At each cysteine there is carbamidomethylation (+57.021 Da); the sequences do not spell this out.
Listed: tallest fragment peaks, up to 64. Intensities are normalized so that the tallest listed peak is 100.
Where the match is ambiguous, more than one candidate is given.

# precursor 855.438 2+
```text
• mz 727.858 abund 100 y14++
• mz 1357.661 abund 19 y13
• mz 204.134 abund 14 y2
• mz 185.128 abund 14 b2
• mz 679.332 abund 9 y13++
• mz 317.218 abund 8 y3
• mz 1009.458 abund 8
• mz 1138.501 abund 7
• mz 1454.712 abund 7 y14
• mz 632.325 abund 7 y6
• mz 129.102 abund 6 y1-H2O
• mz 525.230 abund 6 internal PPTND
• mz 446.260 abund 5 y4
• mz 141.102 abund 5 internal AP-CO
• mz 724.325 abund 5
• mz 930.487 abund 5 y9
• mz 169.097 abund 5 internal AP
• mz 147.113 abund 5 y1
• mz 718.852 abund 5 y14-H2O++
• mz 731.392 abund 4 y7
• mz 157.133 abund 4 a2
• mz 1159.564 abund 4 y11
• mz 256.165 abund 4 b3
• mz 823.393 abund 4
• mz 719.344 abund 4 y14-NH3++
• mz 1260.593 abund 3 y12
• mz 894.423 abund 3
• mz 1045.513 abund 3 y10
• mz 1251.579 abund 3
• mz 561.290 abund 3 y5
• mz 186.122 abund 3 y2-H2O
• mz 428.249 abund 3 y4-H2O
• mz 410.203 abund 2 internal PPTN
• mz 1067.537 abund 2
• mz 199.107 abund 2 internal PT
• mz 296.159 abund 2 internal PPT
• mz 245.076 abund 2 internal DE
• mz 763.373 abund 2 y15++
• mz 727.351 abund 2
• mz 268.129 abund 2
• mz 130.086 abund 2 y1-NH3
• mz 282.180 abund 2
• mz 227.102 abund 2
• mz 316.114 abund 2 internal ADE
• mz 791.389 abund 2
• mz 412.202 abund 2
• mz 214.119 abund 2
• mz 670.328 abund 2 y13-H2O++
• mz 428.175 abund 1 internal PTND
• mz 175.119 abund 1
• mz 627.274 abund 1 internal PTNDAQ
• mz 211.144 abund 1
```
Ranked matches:
  LAAPPTNDAQVADELGK, confident
Mods: none | Monoisotopic mass: 1708.8632 Da | Share of listed intensity explained: 85% | Neutral mass: 1708.861 Da | Stretches of unproven order: L1-A2, A9-Q10

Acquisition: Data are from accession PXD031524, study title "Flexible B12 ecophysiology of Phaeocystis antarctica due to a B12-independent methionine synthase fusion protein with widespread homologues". Source organism: Phaeocystis antarctica. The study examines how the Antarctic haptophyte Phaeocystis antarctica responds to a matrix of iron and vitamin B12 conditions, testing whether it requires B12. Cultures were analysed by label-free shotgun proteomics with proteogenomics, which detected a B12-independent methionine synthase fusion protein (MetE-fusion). The peptides come from proteins digested with trypsin. Spectra from Q Exactive.